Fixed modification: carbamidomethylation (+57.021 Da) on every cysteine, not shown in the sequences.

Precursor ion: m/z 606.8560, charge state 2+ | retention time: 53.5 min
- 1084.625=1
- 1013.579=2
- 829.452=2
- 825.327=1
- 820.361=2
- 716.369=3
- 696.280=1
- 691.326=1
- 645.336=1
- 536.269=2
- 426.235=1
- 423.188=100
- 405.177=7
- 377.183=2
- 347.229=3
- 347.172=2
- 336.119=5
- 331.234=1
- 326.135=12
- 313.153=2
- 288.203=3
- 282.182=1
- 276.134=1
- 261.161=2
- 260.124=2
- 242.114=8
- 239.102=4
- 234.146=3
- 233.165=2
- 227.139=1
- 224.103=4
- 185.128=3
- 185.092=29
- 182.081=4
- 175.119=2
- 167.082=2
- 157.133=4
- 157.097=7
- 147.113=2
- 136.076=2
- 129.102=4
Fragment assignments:
175.119 y1
288.203 y2
645.336 y6
716.369 y7
829.452 y8
1013.579 y10
1084.625 y11
Possible identities:
* KAALLAAGNDLR	90%
Modified residues: none
Chemical formula: C52H93N17O16
Theoretical neutral mass: 1211.6986 Da
Precursor mass error: -1.0 ppm
Matched intensity: 6%
Backbone bonds with an ion: 7 of 11
Precursor neutral mass: 1211.697 Da

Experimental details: Organism of origin: Bombyx mori. Conditions of this sample: material: whole animal; time: egg, freshly laid (white); stage: egg. Protease: trypsin. Instrument used: Orbitrap Exploris 480. Fragmentation used: HCD.